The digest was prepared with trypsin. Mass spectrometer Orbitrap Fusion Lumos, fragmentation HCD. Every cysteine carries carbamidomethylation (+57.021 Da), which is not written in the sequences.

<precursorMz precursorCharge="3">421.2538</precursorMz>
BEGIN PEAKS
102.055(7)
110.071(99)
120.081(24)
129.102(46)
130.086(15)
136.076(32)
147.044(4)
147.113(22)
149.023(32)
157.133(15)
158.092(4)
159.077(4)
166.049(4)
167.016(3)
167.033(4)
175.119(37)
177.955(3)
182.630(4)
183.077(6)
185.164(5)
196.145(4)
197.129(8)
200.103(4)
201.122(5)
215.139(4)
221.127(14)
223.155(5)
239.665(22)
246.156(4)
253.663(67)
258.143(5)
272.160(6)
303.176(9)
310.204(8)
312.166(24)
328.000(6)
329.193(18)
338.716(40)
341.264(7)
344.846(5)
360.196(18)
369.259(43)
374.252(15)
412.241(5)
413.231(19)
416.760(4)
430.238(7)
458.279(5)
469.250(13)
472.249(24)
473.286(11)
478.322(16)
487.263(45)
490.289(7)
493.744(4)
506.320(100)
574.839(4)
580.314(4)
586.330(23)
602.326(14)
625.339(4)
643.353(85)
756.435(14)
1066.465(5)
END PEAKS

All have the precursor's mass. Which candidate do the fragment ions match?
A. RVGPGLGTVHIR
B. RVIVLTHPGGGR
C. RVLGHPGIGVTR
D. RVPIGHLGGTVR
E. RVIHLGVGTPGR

E (RVIHLGVGTPGR). Counting the matched b and y ions gives 1 for A, 2 for B, 2 for C, 1 for D and 13 for E.

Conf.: near certain
Peaks accounted for:
- Imm-H, 110.071
- b2-NH3++, 120.081
- y1-NH3, 158.092
- int. GT, 159.077
- y1, 175.119
- b4++, 253.663
- int. VGT, 258.143
- b5++, 310.204
- y3-NH3, 312.166
- y3, 329.193
- b6++, 338.716
- a3, 341.264
- b3, 369.259
- b8++, 416.760
- y4, 430.238
- b9-H2O++, 458.279
- y5-H2O, 469.250
- a4, 478.322
- y5, 487.263
- b4, 506.320
- y6, 586.330
- y7-H2O, 625.339
- y7, 643.353
- y8, 756.435